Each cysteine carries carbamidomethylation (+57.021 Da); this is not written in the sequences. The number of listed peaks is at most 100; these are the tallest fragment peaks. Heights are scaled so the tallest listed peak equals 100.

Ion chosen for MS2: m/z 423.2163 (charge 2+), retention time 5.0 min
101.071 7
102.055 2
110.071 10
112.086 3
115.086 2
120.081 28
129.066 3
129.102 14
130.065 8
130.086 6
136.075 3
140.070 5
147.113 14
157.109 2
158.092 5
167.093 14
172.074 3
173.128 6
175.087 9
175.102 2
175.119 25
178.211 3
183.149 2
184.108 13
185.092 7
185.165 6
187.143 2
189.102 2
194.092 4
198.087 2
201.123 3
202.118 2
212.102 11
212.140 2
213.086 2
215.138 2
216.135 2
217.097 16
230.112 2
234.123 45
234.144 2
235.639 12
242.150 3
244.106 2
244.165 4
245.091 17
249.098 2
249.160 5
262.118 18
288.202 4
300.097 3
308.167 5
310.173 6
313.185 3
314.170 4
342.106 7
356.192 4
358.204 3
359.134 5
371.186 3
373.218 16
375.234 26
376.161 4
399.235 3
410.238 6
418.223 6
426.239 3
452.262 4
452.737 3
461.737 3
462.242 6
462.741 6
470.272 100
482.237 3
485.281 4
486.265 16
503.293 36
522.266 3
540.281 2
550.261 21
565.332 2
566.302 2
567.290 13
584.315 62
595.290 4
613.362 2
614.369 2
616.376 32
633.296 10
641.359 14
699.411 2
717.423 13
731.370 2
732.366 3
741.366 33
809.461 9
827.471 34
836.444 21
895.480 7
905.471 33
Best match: NFNPPTR, 98%
Elemental formula: C37H56N12O11; Calculated monoisotopic mass: 844.4192 Da; Cleavages seen: 4 of 6; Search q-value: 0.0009; Residues whose order the peaks leave open: N1-F2, P5-T6
Fragment ions: 470.272 (y4+), 584.315 (y5+), 234.123 (a2+), 120.081 (imm(F)), 175.119 (y1+), 262.118 (b2+), 245.091 (b2-NH3+), 373.218 (y3+), 567.290 (y5-NH3+), 235.639 (y4++), 359.134 (b3-NH3+), 158.092 (y1-NH3+), 376.161 (b3+), 356.192 (y3-NH3+), 452.262 (y4-H2O+), 112.086 (imm(R-NH3)), 244.106 (b2-H2O+), 566.302 (y5-H2O+), 157.109 (y1-H2O+)

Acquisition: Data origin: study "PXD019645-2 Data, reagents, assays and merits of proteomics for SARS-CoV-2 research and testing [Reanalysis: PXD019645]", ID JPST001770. The peptides come from proteins digested with trypsin. For these measurements the instrument was Orbitrap Fusion Lumos.